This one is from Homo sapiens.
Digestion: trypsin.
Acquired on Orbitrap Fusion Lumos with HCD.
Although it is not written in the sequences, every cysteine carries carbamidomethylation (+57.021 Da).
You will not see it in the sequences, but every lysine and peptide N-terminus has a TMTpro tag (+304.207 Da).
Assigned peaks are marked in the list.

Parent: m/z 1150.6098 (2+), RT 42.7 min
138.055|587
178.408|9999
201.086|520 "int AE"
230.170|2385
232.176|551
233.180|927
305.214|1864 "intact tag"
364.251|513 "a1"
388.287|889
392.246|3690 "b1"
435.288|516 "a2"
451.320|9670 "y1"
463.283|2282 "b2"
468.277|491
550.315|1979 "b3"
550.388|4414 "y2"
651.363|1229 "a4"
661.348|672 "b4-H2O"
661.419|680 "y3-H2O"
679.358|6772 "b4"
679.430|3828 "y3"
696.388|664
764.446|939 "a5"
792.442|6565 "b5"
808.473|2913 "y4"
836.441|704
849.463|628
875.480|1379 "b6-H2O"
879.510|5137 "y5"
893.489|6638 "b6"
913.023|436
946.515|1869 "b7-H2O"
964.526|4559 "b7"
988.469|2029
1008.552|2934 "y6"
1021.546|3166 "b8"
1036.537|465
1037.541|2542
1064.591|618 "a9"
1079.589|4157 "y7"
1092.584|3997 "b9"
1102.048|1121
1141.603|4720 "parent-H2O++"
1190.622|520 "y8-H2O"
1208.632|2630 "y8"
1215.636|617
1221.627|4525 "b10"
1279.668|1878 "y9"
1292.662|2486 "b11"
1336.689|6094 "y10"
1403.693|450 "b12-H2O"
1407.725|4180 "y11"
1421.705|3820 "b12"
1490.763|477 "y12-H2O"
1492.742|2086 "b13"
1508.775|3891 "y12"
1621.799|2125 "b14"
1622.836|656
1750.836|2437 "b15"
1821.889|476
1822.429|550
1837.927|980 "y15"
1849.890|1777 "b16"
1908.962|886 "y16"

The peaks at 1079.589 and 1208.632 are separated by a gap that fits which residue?
The observed gap, 129.043, agrees with the residue mass of glutamate (E), 129.043.

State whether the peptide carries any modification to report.
The answer is no.

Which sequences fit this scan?
SASELTAGAEAEAEEVK, probability 99%

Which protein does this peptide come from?
Testis-specific Y-encoded-like protein 1 (TSPYL1, Q9H0U9), residues 140 to 156.